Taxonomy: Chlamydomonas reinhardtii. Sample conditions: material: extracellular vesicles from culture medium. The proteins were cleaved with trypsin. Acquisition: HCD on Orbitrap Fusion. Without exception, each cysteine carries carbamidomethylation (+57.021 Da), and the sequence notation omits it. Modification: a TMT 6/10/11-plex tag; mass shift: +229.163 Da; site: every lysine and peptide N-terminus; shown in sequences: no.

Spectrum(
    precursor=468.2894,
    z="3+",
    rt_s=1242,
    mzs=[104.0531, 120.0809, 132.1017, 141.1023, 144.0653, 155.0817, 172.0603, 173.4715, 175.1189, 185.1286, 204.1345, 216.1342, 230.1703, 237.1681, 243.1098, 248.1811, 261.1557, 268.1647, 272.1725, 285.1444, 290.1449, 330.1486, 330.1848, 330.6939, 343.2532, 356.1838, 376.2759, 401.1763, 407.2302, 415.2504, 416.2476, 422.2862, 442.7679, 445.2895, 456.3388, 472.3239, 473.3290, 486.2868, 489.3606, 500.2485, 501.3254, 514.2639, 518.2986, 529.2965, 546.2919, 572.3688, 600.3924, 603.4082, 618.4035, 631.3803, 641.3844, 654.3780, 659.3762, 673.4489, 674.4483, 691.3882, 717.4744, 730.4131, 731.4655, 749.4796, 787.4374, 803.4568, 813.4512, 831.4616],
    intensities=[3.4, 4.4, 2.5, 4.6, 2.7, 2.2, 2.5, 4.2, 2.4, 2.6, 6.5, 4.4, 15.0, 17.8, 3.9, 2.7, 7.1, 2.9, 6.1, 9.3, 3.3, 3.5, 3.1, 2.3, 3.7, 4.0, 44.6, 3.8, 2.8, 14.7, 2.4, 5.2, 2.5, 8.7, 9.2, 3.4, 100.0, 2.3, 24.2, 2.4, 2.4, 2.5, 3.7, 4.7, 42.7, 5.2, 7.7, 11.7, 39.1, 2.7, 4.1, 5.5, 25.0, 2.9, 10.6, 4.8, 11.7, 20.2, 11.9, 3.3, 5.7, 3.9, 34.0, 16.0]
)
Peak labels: 376.28 [y1], 473.33 [y2], 237.17 [y2++], 673.45 [y4], 415.25 [b2], 546.29 [b3], 659.38 [b4], 730.41 [b5], 831.46 [b6], 813.45 [b6-H2O], 518.30 [a3], 631.38 [a4], 185.13 [int LA], 104.05 [imm(M)], 230.17 [tag ion]
Hits:
- GQMLATVPK: almost certain
Mods: only the fixed ones | Elemental formula: C57[13C]8H113N13[15N]2O16S | Mass error: +3.1 ppm | Intensity explained: 54% | Bond coverage: 7 of 8 | Protein match: Dynamin-related GTPase (CHLRE_05g245950v5, A0A2K3DS62) | Protein's organism: Chlamydomonas reinhardtii | Residues the ladder does not order: G1-Q2